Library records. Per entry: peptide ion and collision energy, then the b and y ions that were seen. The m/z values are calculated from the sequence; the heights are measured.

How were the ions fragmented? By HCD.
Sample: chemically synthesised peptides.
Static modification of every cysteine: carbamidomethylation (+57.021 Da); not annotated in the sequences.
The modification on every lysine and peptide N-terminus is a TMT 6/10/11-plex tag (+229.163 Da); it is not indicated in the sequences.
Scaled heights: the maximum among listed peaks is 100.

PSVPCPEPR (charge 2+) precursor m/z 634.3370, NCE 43
175.119	46	y1
272.172	100	y2
414.255	44	b2
498.267	9	y4
513.323	48	b3
610.376	1	b4
658.298	1	y5
755.350	15	y6
770.407	10	b5
854.419	2	y7
941.451	3	y8
996.502	3	b7

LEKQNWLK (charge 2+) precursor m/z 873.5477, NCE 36
343.254	24	b1
376.276	100	y1
472.297	26	b2
489.360	30	y2
536.332	17	b5^2
629.371	22	b6^2
637.903	24	y6^2
675.439	22	y3
685.913	14	b7^2
702.424	14	y7^2
789.482	24	y4
829.555	27	b3
917.541	22	y5
957.613	25	b4
1071.656	39	b5
1257.736	38	b6
1274.798	16	y6
1370.820	28	b7
1403.841	16	y7

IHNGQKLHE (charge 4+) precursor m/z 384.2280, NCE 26
148.060	20	y1
240.660	35	b2^2
285.119	25	y2
297.682	22	b3^2
326.192	11	b4^2
343.254	35	b1
378.234	5	y4^2
379.570	100	b6^3
390.222	15	b5^2
397.886	7	y8^3
398.203	4	y3
417.264	47	b7^3
462.951	11	b8^3
470.774	28	y6^2
480.313	23	b2
527.796	34	y7^2
568.851	9	b6^2
625.393	16	b7^2

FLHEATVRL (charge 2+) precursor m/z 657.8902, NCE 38
132.102	11	y1
288.203	9	y2
377.239	100	b1
378.716	56	b4^2
387.271	8	y3
413.233	7	y7^2
414.234	49	b5^2
464.758	36	b6^2
490.323	74	b2
514.292	7	b7^2
559.356	51	y5
592.343	48	b8^2
627.382	56	b3
688.399	26	y6
756.424	43	b4
825.458	76	y7
827.461	26	b5
928.509	17	b6
938.542	41	y8
1027.577	11	b7

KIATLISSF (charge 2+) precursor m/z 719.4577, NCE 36
166.086	8	y1
253.118	9	y2
340.150	2	y3
436.802	66	b4^2
493.344	100	b5^2
549.886	49	b6^2
587.428	8	b1
593.402	32	b7^2
636.918	5	b8^2
700.512	5	b2
771.549	7	b3
872.597	14	b4
985.681	16	b5
1098.765	6	b6
1185.797	2	b7

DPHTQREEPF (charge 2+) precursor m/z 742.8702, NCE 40
166.086	2	y1
263.139	21	y2
345.197	100	b1
404.711	2	b5^2
442.250	3	b2
482.762	6	b6^2
522.249	2	y8^2
547.283	4	b7^2
570.775	1	y9^2
579.309	8	b3
611.804	11	b8^2
660.331	2	b9^2
677.325	3	y5
680.357	2	b4
805.384	3	y6
808.415	2	b5
906.432	9	y7
1043.490	3	y8
1140.543	61	y9

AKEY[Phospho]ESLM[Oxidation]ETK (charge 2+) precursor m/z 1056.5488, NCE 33
301.207	26	b1
376.276	92	y1
477.323	100	y2
606.366	47	y3
658.465	53	b2
753.401	18	y4
787.508	43	b3
906.449	24	y10^2
953.518	36	y6
1030.537	15	b4
1082.560	12	y7
1159.580	34	b5
1246.612	11	b6
1359.696	25	b7

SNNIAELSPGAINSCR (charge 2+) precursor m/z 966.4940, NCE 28
175.119	19	y1
317.202	21	b1
335.150	5	y2
422.182	11	y3
431.245	21	b2
536.225	16	y4
545.288	48	b3
649.309	10	y5
658.372	68	b4
720.346	5	y6
729.409	44	b5
777.367	5	y7
858.452	87	b6
874.420	100	y8
961.452	84	y9
971.536	80	b7
1058.568	93	b8
1074.536	57	y10
1203.579	32	y11
1212.642	3	b10
1274.616	71	y12
1283.679	12	b11
1387.700	14	y13
1396.763	13	b12
1501.743	6	y14
1615.786	11	y15

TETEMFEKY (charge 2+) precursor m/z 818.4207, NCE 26
331.218	16	b1
460.260	40	b2
539.339	44	y2
668.382	21	y3
690.351	33	b4
727.884	100	b8^2
815.450	28	y4
821.391	19	b5
946.491	45	y5
968.460	17	b6
1075.533	18	y6
1097.502	72	b7
1176.581	45	y7
1305.623	24	y8

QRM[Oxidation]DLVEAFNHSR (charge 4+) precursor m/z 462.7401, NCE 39
120.081	100	immonium F
175.119	38	y1
200.109	17	y3^2
257.130	6	y4^2
257.669	7	b2^2
262.151	41	y2
330.664	4	y5^2
358.229	5	b1
366.183	5	y6^2
388.700	36	b4^2
399.210	32	y3
430.704	1	y7^2
445.242	16	b5^2
494.776	15	b6^2
513.253	26	y4
559.297	32	b7^2
594.816	8	b8^2
660.321	11	y5
731.358	7	y6
776.392	1	b4
860.401	5	y7
889.476	1	b5